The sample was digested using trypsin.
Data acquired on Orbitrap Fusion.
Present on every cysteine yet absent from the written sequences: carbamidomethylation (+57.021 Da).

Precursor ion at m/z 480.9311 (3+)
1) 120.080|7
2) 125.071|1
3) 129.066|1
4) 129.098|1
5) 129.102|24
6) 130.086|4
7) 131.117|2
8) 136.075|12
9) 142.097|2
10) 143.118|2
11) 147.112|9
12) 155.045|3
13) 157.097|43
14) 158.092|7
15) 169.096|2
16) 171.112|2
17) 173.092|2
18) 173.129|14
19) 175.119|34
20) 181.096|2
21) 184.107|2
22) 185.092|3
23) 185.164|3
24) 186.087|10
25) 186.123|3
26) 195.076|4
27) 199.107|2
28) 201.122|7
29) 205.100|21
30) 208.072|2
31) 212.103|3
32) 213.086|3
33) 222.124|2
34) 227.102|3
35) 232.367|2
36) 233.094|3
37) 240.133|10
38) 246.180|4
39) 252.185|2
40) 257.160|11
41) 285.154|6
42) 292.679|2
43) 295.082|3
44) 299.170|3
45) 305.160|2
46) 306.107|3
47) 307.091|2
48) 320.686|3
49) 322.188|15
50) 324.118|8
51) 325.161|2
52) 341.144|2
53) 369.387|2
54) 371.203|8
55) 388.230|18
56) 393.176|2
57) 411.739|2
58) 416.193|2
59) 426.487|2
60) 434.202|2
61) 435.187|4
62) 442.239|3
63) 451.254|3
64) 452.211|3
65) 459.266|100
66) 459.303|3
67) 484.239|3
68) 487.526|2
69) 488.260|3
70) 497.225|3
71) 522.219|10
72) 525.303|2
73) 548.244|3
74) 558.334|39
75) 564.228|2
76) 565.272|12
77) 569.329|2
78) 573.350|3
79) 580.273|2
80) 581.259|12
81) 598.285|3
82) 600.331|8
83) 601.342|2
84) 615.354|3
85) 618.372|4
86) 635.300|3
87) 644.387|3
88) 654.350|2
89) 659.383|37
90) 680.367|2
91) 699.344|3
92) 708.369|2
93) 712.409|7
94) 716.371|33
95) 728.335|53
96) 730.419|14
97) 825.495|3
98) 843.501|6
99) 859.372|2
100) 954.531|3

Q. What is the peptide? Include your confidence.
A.
#1 NPEKELATVANVR | firm

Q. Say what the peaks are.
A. 143.118: int(VA-CO) | 158.092: y1-NH3 | 171.112: int(VA) | 173.092: int(AT) | 173.129: int(TV-CO) | 175.119: y1 | 184.107: a2 | 186.087: int(AN) | 195.076: b2-NH3 | 199.107: int(PE-CO) | 201.122: int(TV) | 212.103: b2 | 227.102: int(PE) | 257.160: y2-NH3 | 285.154: int(VAN) | 324.118: b3-NH3 | 341.144: b3 | 371.203: y3-NH3 | 388.230: y3 | 442.239: y4-NH3 | 452.211: b4-NH3 | 459.266: y4 | 484.239: int(PEKE) | 558.334: y5 | 580.273: b5-H2O | 581.259: b5-NH3 | 598.285: b5 | 659.383: y6 | 712.409: y7-H2O | 730.419: y7 | 825.495: y8-H2O | 843.501: y8 | 954.531: y9-H2O